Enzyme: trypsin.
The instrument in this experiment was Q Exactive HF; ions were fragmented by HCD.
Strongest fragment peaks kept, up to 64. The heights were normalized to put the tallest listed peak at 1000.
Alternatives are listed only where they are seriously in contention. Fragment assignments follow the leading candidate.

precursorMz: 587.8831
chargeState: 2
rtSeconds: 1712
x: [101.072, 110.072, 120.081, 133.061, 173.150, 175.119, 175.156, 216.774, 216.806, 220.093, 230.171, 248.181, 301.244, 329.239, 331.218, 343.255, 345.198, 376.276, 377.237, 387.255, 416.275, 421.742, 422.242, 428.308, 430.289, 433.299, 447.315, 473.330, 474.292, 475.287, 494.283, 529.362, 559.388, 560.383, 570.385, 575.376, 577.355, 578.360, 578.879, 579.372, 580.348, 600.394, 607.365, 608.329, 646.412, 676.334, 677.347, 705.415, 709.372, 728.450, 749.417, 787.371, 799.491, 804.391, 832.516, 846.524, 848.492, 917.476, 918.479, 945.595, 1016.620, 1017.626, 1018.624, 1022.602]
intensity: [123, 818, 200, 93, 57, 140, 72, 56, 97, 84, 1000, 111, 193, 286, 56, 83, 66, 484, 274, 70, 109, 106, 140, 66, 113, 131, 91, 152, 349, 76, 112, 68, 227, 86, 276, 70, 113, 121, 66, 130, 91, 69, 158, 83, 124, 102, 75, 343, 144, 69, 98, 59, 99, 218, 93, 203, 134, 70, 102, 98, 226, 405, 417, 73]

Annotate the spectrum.
376.276,y1+ +K(+229.16)
447.315,y2+ +A
575.376,y3+ +Q
646.412,y4+ +A
846.524,y6+ +SL
329.239,b1+ +(+229.16)-V
416.275,b2+ +S
529.362,b3+ +L
600.394,b4+ +A
728.450,b5+ +Q
799.491,b6+ +A
430.289,y2-NH3+
301.244,a1+
578.879,prec-H2O++
579.372,prec-NH3++
101.072,imm(Q)
230.171,tag ion

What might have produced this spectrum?
(+229.16)-VSLAQAK(+229.16)
Certainty: 0.99
Other possibilities: nothing close

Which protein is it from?
WASH complex subunit 1 (Washc1, B2RYF7), residues 69 to 75 (shared; other genes: 1).

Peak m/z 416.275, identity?
m/z 416.275, ion b2+, the first 2 residues (VS), charge 1+.

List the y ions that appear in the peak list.
y1, y2, y3, y4 and y6.